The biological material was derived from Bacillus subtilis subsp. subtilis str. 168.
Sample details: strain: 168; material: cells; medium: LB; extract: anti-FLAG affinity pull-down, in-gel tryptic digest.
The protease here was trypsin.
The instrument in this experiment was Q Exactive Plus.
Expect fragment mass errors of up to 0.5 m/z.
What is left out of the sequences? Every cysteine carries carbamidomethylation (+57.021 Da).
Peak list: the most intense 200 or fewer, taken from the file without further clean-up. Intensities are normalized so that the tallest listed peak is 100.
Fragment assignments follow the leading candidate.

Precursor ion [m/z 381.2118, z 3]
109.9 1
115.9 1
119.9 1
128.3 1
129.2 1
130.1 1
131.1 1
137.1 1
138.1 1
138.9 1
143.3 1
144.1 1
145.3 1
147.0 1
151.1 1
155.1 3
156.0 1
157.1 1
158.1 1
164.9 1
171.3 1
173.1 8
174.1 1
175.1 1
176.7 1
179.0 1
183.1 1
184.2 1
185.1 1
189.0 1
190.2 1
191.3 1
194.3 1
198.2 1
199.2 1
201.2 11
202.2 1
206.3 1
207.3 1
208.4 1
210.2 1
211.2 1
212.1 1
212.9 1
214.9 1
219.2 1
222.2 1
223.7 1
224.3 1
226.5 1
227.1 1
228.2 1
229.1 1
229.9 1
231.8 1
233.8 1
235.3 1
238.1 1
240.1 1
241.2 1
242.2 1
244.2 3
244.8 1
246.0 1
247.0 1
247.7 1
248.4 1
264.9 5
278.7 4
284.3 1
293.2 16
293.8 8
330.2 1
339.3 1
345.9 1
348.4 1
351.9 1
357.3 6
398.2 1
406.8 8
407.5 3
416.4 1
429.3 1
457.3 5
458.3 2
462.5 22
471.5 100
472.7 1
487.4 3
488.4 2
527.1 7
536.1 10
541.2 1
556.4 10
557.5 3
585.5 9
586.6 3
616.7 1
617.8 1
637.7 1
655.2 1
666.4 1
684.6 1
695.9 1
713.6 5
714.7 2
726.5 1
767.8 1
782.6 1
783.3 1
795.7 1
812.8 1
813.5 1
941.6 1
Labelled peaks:
ion	m/z
y4	487.4
y4++	244.2
y6 +PE	713.6
y6++	357.3
y7++ +V	406.8
y8++ +E	471.5
y9++ +Q(+0.98)	536.1
b2 +AQ(+0.98)	201.2
y8-H2O++	462.5
y9-H2O++	527.1
a2	173.1
y6 isotope	714.7
First choice: AQ(+0.98)EVPEAIRK
Assignment confidence: 0.98
Calculated monoisotopic mass: 1140.6139 Da; Backbone bonds with an ion: 5 of 9; From protein: Small ribosomal subunit protein uS5 (rpsE, P21467); Position in protein: 53-62; Species: Bacillus subtilis; Precursor neutral mass: 1140.614 Da; Order not fixed by the main ion series: P5-E6, A7-K10